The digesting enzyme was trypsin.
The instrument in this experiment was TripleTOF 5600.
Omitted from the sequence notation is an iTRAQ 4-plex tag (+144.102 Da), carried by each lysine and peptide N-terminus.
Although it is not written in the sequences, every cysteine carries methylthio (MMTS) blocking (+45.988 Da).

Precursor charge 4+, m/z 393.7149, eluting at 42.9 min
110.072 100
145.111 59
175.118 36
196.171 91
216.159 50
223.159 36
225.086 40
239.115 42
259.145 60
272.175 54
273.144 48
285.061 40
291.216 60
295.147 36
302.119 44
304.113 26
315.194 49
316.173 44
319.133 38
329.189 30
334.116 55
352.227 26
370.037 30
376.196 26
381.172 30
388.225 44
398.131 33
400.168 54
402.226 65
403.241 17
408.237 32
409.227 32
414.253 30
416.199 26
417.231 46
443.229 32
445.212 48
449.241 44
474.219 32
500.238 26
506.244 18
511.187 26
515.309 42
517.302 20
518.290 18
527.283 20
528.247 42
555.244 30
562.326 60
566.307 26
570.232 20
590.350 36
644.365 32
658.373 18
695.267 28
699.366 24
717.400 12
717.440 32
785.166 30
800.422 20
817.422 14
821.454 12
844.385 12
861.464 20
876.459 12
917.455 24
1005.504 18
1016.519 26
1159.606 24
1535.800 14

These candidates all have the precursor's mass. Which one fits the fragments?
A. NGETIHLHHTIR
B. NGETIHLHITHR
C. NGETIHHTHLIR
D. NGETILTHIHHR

D, sequence NGETILTHIHHR. Matched b and y fragment ions: 4 for A, 4 for B, 4 for C and 7 for D.

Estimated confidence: secure
Fragment matches:
| m/z | ion |
|---|---|
| 110.072 | imm. H |
| 175.118 | y(1) |
| 295.147 | y(2)-NH3 |
| 316.173 | b(2) |
| 445.212 | b(3) |
| 449.241 | y(3) |
| 528.247 | b(4)-H2O |
| 562.326 | y(4) |
| 699.366 | y(5) |
| 800.422 | y(6) |